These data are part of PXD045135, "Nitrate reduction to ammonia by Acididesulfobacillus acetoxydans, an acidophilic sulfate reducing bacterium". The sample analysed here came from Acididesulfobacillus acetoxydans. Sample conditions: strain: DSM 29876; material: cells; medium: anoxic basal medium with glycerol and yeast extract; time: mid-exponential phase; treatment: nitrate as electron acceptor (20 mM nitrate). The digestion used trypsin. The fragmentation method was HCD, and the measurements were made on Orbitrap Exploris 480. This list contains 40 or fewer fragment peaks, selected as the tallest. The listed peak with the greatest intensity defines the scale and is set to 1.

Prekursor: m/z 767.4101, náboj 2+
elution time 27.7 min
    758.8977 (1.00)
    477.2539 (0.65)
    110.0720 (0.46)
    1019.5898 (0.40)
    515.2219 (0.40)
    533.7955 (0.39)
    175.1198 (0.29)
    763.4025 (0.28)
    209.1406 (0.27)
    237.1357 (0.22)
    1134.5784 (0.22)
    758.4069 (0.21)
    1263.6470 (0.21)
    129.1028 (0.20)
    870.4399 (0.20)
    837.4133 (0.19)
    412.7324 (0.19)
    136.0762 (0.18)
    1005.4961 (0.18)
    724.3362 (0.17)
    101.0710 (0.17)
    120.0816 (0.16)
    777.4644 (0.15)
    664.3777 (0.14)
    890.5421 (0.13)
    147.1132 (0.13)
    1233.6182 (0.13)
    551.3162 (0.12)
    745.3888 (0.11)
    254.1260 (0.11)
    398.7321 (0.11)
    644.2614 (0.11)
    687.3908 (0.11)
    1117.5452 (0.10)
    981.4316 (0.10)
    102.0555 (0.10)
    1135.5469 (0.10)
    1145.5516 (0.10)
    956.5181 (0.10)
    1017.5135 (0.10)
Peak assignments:
m/z 758.8977: precursor-NH3²⁺
m/z 1019.5898: y8
m/z 515.2219: b4
m/z 175.1198: y1
m/z 758.4069: precursor-H2O²⁺
m/z 1263.6470: y10
m/z 870.4399: b7
m/z 101.0710: immonium Q
m/z 120.0816: immonium F
m/z 777.4644: y6
m/z 664.3777: y5
m/z 890.5421: y7
m/z 254.1260: b2-NH3
m/z 644.2614: b5
m/z 102.0555: immonium E
m/z 1145.5516: b9
m/z 1017.5135: b8
First choice: NREDEILFQTLR [almost certain]
PTMs: none
Elemental formula: C66H108N20O22
Monoisotopic mass: 1532.7947 Da
Mass error: +7.1 ppm
Bonds covered: 8 of 11
Protein match: Glycosyl transferase, family 1 (DEACI_0193, A0A8S0XUM2)
Protein's organism: Acididesulfobacillus acetoxydans
Observed mass: 1532.806 Da
Probable second peptide in the scan: HVLHTVHELVEGNAPDYQIK (3+), giving y1 147.1132, b2 237.1357, y4 551.3162, b6 687.3908, y6 763.4025, y9 1005.4961, y11 1233.6182